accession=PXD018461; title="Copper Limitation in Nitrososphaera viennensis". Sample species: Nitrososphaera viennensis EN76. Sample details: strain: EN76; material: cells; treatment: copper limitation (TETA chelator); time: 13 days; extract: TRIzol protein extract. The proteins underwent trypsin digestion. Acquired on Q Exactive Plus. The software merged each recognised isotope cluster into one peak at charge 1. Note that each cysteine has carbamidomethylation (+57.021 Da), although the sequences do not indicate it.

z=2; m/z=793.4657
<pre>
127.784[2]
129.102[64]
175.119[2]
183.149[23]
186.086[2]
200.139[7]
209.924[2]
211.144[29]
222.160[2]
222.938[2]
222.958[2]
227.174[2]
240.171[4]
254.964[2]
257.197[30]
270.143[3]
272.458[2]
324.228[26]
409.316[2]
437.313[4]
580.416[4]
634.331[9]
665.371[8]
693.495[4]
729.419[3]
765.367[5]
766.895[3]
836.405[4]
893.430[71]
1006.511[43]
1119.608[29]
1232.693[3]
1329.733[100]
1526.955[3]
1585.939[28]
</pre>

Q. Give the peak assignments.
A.
y1 175.12
y6 634.33
y7 765.37
y8 836.41
y9 893.43
y10 1006.51
y11 1119.61
y12 1232.69
y13 1329.73
y13^2 665.37
y14^2 729.42
b2 257.20
b5 580.42
b6 693.50
b2-17 240.17
internal PI-28 183.15
internal PI 211.14
internal IL 227.17
internal PIL 324.23
internal PILI 437.31

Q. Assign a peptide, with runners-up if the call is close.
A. KKPILIGAMGGPFTR 0.99